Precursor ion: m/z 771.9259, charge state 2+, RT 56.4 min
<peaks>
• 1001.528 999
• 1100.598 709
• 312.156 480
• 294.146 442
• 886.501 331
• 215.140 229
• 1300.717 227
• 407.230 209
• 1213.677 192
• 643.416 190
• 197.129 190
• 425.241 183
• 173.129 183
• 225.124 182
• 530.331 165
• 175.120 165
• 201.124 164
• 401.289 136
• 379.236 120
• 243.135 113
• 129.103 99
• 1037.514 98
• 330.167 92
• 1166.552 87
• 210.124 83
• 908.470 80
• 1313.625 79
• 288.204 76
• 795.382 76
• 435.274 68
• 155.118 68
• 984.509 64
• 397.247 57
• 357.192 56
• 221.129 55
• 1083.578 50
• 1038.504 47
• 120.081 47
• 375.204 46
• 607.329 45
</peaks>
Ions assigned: {"y1 +R": 175.120, "y2 +L": 288.204, "y3 +L": 401.289, "y4 +E": 530.331, "y5 +I": 643.416, "y7 +NE": 886.501, "y8 +D": 1001.528, "y9 +V": 1100.598, "y10 +L": 1213.677, "y11 +S": 1300.717, "b2 +[Acetyl]-SL": 243.135, "b3 +S": 330.167, "y8-NH3": 984.509, "y9-NH3": 1083.578, "b2-H2O": 225.124, "b3-H2O": 312.156, "b4-H2O": 425.241, "a2": 215.140, "internal LS-CO": 173.129, "internal LS": 201.124}
Candidate sequences:
- [Acetyl]-SLSLVDNEIELLR - confident, 99%
Mods: acetylation on the N-terminus | Theoretical neutral mass: 1541.8301 Da | Matched intensity: 71% | From protein: Transforming growth factor beta activator LRRC32 (LRRC32, Q14392) | Location: 447-459 | Measured neutral mass: 1541.837 Da | Order not fixed by the main ion series: S1-L2, N7-E8

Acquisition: The biological material was derived from Homo sapiens. For digestion, trypsin was used. Fragmentation method: HCD.